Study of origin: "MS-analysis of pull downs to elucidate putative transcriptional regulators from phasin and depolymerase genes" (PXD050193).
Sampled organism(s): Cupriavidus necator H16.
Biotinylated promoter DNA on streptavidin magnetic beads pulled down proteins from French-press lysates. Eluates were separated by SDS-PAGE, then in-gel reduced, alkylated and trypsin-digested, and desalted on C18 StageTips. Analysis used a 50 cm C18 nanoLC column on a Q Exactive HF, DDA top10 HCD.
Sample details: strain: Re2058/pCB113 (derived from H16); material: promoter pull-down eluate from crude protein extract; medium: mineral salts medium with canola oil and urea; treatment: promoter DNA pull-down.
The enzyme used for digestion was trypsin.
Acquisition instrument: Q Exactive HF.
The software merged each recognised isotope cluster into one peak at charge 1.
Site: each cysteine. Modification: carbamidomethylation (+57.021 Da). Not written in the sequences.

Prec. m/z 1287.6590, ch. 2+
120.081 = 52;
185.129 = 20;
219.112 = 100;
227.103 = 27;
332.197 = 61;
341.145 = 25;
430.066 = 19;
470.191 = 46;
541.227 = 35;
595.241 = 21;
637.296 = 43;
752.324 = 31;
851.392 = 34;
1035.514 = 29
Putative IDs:
  FAIAPENEAALLEAVALVDTQM[+15.9949]NK - strong
Chemical formula: C113H184N28O38S
Share of listed intensity explained: 93%
Protein: Cell division protein ZapA (H16_A2974, Q0K7H1)
Position in protein: 17-40
Species: Cupriavidus necator
Order not fixed by the main ion series: F1-A2, A4-V15, A16-L17, T20-K24
Peaks accounted for: 637.296: y5 | 752.324: y6 | 851.392: y7 | 1035.514: y9 | 219.112: b2 | 332.197: b3 | 185.129: int. AI | 227.103: int. PE | 341.145: int. PEN | 470.191: int. PENE | 541.227: int. PENEA | 120.081: imm(F)